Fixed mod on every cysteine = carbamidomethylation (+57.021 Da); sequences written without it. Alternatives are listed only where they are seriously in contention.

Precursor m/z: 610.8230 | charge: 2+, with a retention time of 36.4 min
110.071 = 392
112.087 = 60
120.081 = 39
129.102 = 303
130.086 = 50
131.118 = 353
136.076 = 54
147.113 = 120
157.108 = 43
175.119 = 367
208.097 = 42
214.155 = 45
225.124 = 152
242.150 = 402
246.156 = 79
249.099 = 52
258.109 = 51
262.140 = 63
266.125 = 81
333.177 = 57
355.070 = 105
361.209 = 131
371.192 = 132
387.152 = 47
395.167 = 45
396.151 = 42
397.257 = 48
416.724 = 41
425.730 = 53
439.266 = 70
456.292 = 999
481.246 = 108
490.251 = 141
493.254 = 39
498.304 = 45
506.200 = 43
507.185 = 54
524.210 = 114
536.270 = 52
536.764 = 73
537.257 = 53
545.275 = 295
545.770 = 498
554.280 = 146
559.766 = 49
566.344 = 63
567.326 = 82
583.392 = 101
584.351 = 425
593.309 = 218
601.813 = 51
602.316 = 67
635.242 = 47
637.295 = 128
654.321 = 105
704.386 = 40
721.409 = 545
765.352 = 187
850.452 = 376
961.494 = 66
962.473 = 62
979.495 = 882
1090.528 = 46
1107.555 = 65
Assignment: LQEEHQPLAR
Probability correct: 99%
Other candidates: none found
Mods: none; Precursor mass error: +0.4 ppm; Intensity explained: 77%; Backbone bonds with an ion: 8 of 9; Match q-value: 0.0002; Residues the ladder does not order: P7-L8
Fragment matches: imm. H at 110.071, imm. R-NH3 at 112.087, y(1)-H2O at 157.108, y(1) at 175.119, a(2) at 214.155, b(2)-NH3 at 225.124, b(2) at 242.150, y(2) at 246.156, int. QE at 258.109, int. HQ at 266.125, y(6)++ at 361.209, b(3) at 371.192, int. QEE at 387.152, int. EHQ at 395.167, int. EEH at 396.151, y(7)-H2O++ at 416.724, y(7)++ at 425.730, y(4)-NH3 at 439.266, y(4) at 456.292, y(8)-H2O++ at 481.246, y(8)++ at 490.251, int. QEEH at 524.210, y(9)-H2O++ at 545.275, y(9)-NH3++ at 545.770, y(9)++ at 554.280, y(5)-NH3 at 567.326, y(5) at 584.351, p-H2O++ at 601.813, p-H2O++ 13C at 602.316, b(5) at 637.295, y(6)-NH3 at 704.386, y(6) at 721.409, b(6) at 765.352, y(7) at 850.452, y(8)-NH3 at 962.473, y(8) at 979.495, y(9)-NH3 at 1090.528, y(9) at 1107.555

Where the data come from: Proteins were digested with trypsin. Tandem mass spectra were obtained on Orbitrap Exploris 480 by means of HCD fragmentation.